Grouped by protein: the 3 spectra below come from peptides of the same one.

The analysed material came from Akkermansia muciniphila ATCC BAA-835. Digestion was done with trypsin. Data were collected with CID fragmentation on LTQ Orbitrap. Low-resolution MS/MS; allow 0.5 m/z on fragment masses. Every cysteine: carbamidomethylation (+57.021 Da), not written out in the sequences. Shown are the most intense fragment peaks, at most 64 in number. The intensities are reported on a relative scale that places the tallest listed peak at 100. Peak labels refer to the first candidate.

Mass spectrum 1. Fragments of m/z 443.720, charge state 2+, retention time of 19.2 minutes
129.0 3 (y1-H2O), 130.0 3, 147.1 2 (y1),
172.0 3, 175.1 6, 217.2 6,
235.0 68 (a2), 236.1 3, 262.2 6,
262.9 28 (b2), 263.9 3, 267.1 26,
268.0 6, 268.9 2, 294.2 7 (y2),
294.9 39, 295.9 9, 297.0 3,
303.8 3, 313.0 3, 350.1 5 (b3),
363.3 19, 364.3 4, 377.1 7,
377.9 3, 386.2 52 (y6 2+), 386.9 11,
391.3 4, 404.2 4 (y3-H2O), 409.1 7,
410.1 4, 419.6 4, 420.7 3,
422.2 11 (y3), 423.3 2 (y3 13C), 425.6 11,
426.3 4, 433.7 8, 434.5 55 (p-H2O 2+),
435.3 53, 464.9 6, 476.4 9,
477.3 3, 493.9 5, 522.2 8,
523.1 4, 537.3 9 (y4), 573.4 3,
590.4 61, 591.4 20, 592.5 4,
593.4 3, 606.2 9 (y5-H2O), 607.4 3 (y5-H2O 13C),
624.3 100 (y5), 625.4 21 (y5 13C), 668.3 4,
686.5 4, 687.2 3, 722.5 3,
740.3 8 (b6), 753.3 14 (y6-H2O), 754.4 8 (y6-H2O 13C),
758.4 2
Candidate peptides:
- DFSDKFK (confidence 99%)

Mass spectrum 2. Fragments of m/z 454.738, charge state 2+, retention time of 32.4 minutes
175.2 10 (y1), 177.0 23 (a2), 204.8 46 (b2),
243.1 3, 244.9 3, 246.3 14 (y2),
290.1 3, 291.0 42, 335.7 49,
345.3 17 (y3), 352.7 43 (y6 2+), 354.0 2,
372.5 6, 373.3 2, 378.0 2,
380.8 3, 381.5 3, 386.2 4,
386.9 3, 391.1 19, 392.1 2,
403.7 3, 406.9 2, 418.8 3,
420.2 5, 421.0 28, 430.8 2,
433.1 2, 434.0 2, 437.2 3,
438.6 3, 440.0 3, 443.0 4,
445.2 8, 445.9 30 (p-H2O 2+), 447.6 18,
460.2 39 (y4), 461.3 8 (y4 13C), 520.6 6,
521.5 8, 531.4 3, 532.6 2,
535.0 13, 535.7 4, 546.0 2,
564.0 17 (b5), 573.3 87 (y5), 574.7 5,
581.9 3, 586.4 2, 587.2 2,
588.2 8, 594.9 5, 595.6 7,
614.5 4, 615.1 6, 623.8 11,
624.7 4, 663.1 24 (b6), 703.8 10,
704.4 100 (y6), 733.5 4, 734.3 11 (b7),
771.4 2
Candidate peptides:
- GFMLDVAR (confidence 99%)

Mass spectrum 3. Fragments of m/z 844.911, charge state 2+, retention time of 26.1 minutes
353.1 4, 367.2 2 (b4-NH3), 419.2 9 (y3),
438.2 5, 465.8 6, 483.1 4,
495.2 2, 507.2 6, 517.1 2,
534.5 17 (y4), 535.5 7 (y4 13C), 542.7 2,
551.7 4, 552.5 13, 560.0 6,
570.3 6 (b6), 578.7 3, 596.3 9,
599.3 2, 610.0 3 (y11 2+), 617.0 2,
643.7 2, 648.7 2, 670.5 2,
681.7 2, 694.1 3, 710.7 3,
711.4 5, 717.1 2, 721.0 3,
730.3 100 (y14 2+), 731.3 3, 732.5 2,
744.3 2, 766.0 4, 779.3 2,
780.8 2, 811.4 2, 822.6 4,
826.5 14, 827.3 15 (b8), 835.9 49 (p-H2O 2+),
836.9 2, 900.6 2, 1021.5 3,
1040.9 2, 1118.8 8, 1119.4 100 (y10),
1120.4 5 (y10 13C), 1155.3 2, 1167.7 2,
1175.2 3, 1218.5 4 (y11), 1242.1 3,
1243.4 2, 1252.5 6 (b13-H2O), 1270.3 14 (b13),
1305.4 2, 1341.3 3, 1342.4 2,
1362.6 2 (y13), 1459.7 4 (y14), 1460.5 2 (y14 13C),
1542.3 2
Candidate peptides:
- QTPGSVPCGTAVDFPR (confidence 99%)

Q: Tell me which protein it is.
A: Beta-hexosaminidase Amuc_2136 (Amuc_2136, B2UPR7).

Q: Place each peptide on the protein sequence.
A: QTPGSVPCGTAVDFPR (216-231), GFMLDVAR (236-243), DFSDKFK (717-723).

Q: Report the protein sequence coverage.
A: The coverage comes to 31 of 756 residues, or 4%.